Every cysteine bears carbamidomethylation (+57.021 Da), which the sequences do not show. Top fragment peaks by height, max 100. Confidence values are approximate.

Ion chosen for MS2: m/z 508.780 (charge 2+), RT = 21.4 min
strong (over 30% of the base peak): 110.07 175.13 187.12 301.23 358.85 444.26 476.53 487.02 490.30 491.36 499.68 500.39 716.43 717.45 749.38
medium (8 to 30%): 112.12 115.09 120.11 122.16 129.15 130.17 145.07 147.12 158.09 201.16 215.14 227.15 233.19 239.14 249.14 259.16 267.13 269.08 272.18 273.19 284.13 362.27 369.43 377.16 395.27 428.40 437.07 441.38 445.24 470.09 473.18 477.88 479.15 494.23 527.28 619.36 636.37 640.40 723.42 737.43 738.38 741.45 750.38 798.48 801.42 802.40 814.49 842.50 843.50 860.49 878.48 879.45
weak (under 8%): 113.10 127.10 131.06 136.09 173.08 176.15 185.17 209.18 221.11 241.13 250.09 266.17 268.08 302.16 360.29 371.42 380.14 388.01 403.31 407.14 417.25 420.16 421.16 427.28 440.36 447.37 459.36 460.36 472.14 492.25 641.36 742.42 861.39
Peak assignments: 127.10: b2-H2O | 145.07: b2 | 158.09: y1-NH3 | 175.13: y1 | 259.16: y2-NH3 | 284.13: b3-NH3 | 301.23: b3 | 358.85: y6(2+) | 360.29: y3-NH3 | 377.16: y3 | 380.14: b4-H2O | 490.30: y4 | 499.68: p-H2O(2+) | 527.28: b5 | 619.36: y5 | 640.40: b6 | 641.36: b6 13C | 716.43: y6 | 717.45: y6 13C | 723.42: b7-H2O | 741.45: b7 | 742.42: b7 13C | 842.50: b8 | 843.50: b8 13C
Suggested sequence: GSRPEITTR
Confidence in the match: very high, 99%
PTMs: none
Chemical formula: C41H73N15O15
Intensity explained: 36%
Backbone bonds with an ion: 7 of 8
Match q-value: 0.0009
Taxon: Trypanosoma brucei
Precursor neutral mass: 1015.545 Da
Order not fixed by the main ion series: G1-S2

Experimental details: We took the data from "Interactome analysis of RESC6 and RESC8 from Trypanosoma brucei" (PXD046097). Taxonomy: Trypanosoma brucei. Sample conditions: strain: procyclic form 29-13; material: mitochondrial extract; extract: streptavidin pulldown of biotinylated proteins; genotype: RESC6-TurboID, RESC14 RNAi. Protease for the digest: trypsin. MS instrument: Orbitrap Fusion Lumos | fragmentation: HCD. Fragments were measured at unit resolution, so match them within 0.5 m/z.